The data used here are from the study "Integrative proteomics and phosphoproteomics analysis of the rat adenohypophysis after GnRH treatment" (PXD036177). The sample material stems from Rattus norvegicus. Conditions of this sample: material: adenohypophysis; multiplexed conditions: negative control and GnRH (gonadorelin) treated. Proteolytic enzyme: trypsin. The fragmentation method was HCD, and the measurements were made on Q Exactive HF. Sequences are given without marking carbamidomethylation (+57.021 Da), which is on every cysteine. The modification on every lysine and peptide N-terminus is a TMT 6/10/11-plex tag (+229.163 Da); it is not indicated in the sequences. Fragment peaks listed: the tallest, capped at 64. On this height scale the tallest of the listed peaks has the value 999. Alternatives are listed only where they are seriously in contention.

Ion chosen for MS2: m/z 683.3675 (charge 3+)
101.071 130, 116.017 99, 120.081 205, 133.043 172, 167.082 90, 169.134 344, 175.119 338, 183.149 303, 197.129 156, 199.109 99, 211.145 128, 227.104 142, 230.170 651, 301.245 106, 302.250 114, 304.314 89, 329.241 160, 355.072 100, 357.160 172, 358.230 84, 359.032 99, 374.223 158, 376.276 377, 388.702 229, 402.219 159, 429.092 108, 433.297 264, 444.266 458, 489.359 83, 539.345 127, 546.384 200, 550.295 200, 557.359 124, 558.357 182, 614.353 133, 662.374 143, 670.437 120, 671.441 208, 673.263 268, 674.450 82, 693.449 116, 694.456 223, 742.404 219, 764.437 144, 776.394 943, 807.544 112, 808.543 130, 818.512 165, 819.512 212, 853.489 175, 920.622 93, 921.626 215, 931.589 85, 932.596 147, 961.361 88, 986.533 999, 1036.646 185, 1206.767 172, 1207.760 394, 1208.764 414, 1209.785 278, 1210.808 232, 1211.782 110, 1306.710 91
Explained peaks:
y1: 175.119
y6: 764.437
y12: 1306.710
b1: 358.230
b3: 614.353
b4: 742.404
imm. Q: 101.071
imm. F: 120.081
intact tag: 230.170
Peptide matches:
1. QQQQPSASSILESLFR: 90%
Monoisotopic mass: 2047.0901 Da
Mass error: -4.6 ppm
Protein's organism: Rattus norvegicus
Measured neutral mass: 2047.081 Da
Residues the ladder does not order: P5-I10, L11-F15